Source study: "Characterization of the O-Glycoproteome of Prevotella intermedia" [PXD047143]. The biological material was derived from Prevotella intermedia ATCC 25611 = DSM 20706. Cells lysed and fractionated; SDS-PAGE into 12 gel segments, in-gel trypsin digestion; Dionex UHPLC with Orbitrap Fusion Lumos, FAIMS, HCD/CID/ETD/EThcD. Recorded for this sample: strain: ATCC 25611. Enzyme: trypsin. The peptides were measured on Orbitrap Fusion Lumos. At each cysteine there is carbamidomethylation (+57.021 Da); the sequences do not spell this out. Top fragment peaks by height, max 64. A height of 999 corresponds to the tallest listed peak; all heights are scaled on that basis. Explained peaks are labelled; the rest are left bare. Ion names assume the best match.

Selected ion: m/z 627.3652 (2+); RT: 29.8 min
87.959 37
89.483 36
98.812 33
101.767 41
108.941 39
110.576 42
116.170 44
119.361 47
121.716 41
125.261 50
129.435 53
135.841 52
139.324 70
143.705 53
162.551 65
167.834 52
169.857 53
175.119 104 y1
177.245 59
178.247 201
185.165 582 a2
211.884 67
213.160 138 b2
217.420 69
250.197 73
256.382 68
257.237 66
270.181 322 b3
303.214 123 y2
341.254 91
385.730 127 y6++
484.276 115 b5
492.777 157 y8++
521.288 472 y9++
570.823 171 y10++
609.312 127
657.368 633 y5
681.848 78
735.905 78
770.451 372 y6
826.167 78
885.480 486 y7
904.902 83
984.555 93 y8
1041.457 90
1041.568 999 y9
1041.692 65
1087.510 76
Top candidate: IVGVDLPQEKR (very strong)
Modified residues: none; Share of listed intensity explained: 69%; Bond coverage: 8 of 10; From protein: Small ribosomal subunit protein uS13 (rpsM, A0A2M8TIW9); Species: Prevotella intermedia